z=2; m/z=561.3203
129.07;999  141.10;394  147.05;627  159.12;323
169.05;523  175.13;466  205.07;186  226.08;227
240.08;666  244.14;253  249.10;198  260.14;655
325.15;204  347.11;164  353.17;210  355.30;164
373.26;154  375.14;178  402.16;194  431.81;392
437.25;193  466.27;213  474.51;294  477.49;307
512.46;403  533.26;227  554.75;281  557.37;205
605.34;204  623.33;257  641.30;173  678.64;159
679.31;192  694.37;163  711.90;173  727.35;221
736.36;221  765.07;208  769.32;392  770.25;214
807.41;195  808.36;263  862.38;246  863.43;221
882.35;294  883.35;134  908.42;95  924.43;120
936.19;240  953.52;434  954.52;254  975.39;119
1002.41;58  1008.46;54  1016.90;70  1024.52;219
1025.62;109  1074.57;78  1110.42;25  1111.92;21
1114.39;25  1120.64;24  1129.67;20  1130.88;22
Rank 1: PAAIKEHDIK (confidence 99%)
PTMs: none; Formula: C50H84N14O15; Calculated monoisotopic mass: 1120.6241 Da; Error: +1.8 ppm; Bond coverage: 8 of 9; Order taken from the database: E6-H7
Fragment annotation:
y1	147.05
y2	260.14
y3	375.14
y5	641.30
y6	769.32
y7	882.35
y8	953.52
y8^2+	477.49
y9	1024.52
b2	169.05
b3	240.08
b4	353.17
b8	862.38
b8^2+	431.81
b9	975.39
y1-H2O	129.07
a2	141.10
a4	325.15
y6 13C	770.25
y7 13C	883.35
y8 13C	954.52
y9 13C	1025.62

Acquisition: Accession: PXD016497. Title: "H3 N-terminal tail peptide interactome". The biological source of the sample is Xenopus laevis. Sample details: material: egg extract; extract: biotinylated H3.3 N-terminal tail peptide pull-down, streptavidin beads. Proteolysis was carried out with trypsin. These are HCD spectra acquired on Orbitrap Fusion. Fragment masses are of low resolution, good to about 0.5 m/z.